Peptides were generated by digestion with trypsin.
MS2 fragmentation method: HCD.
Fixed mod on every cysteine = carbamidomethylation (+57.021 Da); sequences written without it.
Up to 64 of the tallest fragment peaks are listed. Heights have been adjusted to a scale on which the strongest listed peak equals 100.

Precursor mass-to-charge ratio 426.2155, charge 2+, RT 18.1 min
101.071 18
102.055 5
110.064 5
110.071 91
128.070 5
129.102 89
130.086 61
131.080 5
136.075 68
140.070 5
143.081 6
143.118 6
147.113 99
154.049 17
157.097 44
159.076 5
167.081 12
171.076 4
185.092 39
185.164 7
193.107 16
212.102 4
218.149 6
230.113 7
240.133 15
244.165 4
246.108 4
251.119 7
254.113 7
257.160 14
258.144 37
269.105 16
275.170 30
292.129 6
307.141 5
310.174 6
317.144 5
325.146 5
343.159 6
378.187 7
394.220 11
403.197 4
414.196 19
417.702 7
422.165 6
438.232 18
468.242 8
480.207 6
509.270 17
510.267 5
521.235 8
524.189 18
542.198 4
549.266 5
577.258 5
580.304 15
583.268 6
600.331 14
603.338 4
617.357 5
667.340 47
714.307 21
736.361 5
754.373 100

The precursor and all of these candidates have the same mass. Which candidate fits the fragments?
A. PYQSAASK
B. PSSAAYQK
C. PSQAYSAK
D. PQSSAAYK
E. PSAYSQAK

The answer is B. Matches among the b and y ions: 2 for A, 11 for B, 6 for C, 3 for D and 5 for E.

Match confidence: very strong, 99%
Peaks accounted for:
101.071 Imm-Q
129.102 y1-18
130.086 y1-17
131.080 int SA-28
136.075 Imm-Y
143.081 int AA
147.113 y1
157.097 a2
159.076 int SA
167.081 b2-18
185.092 b2
212.102 int SAA-18
230.113 int SAA
246.108 int SSA
254.113 b3-18
257.160 y2-18
258.144 y2-17
275.170 y2
292.129 int YQ
317.144 int SSAA
325.146 b4-18
343.159 b4
414.196 b5
417.702 p-17(2+)
438.232 y3
509.270 y4
549.266 a6
577.258 b6
580.304 y5
667.340 y6
736.361 y7-18
754.373 y7